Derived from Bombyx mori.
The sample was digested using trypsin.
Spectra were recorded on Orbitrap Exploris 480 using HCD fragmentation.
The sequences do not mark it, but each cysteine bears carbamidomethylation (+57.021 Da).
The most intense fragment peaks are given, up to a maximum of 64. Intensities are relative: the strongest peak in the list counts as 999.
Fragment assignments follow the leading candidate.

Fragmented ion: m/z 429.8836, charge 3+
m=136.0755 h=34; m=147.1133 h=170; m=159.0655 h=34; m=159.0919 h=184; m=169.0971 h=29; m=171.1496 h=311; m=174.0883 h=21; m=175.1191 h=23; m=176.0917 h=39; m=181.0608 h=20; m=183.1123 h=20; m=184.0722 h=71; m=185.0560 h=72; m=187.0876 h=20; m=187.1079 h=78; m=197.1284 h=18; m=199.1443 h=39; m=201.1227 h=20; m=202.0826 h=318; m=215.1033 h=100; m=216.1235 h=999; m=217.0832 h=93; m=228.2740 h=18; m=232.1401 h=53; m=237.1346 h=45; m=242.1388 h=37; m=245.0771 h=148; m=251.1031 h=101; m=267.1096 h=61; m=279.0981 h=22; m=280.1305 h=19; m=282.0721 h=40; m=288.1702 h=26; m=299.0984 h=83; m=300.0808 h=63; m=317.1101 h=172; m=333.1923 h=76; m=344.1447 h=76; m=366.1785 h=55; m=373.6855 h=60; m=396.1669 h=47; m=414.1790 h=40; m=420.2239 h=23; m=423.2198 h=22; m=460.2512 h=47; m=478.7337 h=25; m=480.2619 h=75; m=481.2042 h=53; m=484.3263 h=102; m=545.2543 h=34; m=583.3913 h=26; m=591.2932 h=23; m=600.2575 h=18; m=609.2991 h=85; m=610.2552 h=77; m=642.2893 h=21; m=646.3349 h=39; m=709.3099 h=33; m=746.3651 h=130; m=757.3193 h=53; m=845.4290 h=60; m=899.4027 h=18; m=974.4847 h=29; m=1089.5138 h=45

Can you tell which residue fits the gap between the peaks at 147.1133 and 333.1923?
The gap equals 186.0790 and corresponds to tryptophan (W), which has a residue mass of 186.0793.

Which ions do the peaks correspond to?
- 147.1133: y_1 +K
- 333.1923: y_2 +W
- 480.2619: y_3 +F
- 609.2991: y_4 +E
- 746.3651: y_5 +H
- 373.6855: y_5++
- 845.4290: y_6 +V
- 423.2198: y_6++
- 974.4847: y_7 +E
- 1089.5138: y_8 +D
- 545.2543: y_8++
- 199.1443: b_2 +VV
- 591.2932: y_4-H2O
- 478.7337: y_7-H2O++
- 171.1496: a_2
- 344.1447: int VDE
- 366.1785: int EVH
- 396.1669: int HEF-H2O
- 414.1790: int HEF
- 481.2042: int DEVH
- 600.2575: int HEFW
- 159.0919: immonium W

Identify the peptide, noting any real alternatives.
#1 VVDEVHEFWK 99%

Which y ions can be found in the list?
y1, y2, y3, y4, y5, y6, y7 and y8.

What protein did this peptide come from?
Inorganic pyrophosphatase (A0A8R2AGM7), residues 264 to 273 (not unique: other genes encoding it, 1).

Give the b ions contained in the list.
b2.